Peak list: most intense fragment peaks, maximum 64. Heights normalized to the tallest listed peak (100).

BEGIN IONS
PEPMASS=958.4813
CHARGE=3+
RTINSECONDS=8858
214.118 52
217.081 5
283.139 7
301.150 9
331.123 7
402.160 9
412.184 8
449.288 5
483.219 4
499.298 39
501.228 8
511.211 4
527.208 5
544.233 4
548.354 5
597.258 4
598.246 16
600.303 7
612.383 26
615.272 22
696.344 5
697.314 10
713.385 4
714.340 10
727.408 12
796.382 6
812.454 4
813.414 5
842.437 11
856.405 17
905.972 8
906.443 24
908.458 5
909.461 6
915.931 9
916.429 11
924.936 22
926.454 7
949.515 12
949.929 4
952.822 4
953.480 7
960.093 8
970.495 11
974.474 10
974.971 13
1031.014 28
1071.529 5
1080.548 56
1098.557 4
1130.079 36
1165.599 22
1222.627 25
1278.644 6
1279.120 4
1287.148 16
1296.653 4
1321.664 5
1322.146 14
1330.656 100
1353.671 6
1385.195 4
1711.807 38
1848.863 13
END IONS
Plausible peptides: {"NVSENAVVLVHPTC[Carbamidomethyl]GPTQQDDIPGAVR": "99%"}
Molecular formula: C121H197N37O42S; Calculated monoisotopic mass: 2872.4138 Da; Precursor mass error: +2.9 ppm; Matched intensity: 86%; Bonds covered: 19 of 26
Interpreted peaks: y_25++ 1330.66 | y_20++ 1080.55 | b_2 214.12 | y_5 499.30 | y_16 1711.81 | y_21++ 1130.08 | y_19++ 1031.01 | y_6 612.38 | y_23++ 1222.63 | y_22++ 1165.60 | b_6 615.27 | y_17++ 924.94 | y_16++ 856.41 | y_24++ 1287.15 | b_6-NH3 598.25 | y_25-NH3++ 1322.15 | y_18++ isotope 974.97 | y_17 1848.86 | y_7 727.41 | y_9 970.50 | y_8 842.44 | y_17-NH3++ 916.43 | b_7-NH3 697.31 | b_7 714.34 | y_18++ 974.47 | b_3 301.15 | SENA internal 402.16 | y_17-H2O++ 915.93 | b_4-H2O 412.18 | SEN internal 331.12 | b_3-H2O 283.14 | y_11++ 600.30 | b_9-NH3 909.46 | y_13 1353.67 | b_8-NH3 796.38 | y_12-H2O 1278.64 | b_5-NH3 527.21 | y_25-H2O++ 1321.66 | b_8 813.41 | VLVH internal 449.29 | SE internal 217.08 | b_5 544.23 | y_10 1098.56 | b_6-H2O 597.26 | y_12 1296.65

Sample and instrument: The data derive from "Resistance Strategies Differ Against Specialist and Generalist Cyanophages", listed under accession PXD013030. Conditions of this sample: organism: Synechococcus; treatment: cyanophage infection. Proteins were digested with trypsin. MS/MS on Q Exactive, fragmentation by HCD.